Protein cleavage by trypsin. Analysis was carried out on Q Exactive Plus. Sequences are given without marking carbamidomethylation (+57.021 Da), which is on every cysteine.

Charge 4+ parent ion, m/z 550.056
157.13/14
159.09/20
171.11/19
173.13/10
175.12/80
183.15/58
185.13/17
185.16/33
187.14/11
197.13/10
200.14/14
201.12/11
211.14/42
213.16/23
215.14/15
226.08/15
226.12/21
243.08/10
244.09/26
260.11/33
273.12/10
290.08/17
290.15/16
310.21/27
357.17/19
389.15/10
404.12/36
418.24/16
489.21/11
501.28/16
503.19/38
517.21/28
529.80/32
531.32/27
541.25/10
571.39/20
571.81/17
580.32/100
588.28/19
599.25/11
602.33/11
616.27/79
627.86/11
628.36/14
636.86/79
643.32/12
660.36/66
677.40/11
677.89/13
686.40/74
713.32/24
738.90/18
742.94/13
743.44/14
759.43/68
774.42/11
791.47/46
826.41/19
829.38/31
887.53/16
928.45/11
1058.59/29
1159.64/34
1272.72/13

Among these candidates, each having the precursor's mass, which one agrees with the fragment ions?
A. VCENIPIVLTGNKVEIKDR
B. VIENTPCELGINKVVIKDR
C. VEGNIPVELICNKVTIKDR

VCENIPIVLTGNKVEIKDR (A). How many b and y ions does each candidate match? 23 for A, 5 for B and 4 for C.

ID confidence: 99%
Fragment ions:
175.12,y1+
183.15,int IP-CO
185.16,int IV-CO
187.14,int LT-CO
197.13,int LT-H2O
211.14,int IP
213.16,int IV
215.14,int LT
226.08,int EN-H2O
244.09,int EN
260.11,b2+
273.12,y2-NH3+
290.08,int CE
290.15,y2+
310.21,int PIV
389.15,b3+
404.12,int CEN
418.24,y3+
501.28,y8++
503.19,b4+
517.21,int CENI
529.80,y9++
531.32,y4+
571.81,y10-NH3++
580.32,y10++
588.28,a5+
599.25,b5-NH3+
616.27,b5+
627.86,y11-H2O++
628.36,y11-NH3++
636.86,y11++
660.36,y5+
677.40,y12-H2O++
677.89,y12-NH3++
686.40,y12++
713.32,b6+
742.94,y13++
743.44,y13++ isotope
759.43,y6+
791.47,y14++
826.41,b7+
887.53,y7+
1058.59,y9+
1159.64,y10+
1272.72,y11+